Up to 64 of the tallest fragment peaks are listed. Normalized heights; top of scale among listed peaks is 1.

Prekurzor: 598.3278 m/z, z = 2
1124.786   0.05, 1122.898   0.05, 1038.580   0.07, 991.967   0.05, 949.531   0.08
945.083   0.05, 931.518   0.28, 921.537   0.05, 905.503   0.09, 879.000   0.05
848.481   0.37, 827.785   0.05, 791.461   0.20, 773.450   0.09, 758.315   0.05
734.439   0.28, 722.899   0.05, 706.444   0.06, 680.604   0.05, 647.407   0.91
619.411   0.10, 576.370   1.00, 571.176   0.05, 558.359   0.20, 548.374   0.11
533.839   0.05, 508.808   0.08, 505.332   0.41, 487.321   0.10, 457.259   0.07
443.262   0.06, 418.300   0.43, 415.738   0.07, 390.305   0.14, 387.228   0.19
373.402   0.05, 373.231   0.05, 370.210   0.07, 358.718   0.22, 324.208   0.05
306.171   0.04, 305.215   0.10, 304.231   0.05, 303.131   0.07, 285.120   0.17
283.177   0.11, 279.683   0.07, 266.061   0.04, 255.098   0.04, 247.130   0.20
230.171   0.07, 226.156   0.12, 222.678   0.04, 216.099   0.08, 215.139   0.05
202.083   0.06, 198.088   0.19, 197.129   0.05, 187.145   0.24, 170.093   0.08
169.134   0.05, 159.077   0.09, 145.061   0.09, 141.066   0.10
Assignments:
y2: 247.130
b1: 418.300
b2: 505.332
b3: 576.370
b4: 647.407
b5: 734.439
b6: 791.461
b7: 848.481
b8: 949.531
b2-H2O: 487.321
b3-H2O: 558.359
b6-H2O: 773.450
b8-H2O: 931.518
a1: 390.305
a3: 548.374
a4: 619.411
a5: 706.444
a8: 921.537
int SA-H2O: 141.066
int SG: 145.061
int SA: 159.077
int TL-CO: 187.145
int TL-H2O: 197.129
int ASG-H2O: 198.088
int SGG: 202.083
int TL: 215.139
int ASG: 216.099
int SGGT: 303.131
tag ion: 305.215
ID: [TMTpro]-LSAASGGTLD
Posterior probability: 99%
Also possible: n/a
Formula: C44[13C]7H87N11[15N]2O19
Monoisotopic mass: 1194.6417 Da
Cleavages seen: 8 of 9
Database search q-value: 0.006
Source protein: Noelin (Olfm1, O88998)
Protein's organism: Mus musculus
Precursor neutral mass: 1194.641 Da
Residues whose order the peaks leave open: L9-D10

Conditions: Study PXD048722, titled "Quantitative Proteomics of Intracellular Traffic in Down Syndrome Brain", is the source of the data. Source species: Mus musculus. Sample details: strain: Ts65Dn x B6C3F1 offspring; material: cerebral cortex synaptic fraction; extract: Triton-insoluble synaptic fraction. Peptides were generated by digestion with trypsin. Measured on Orbitrap Fusion.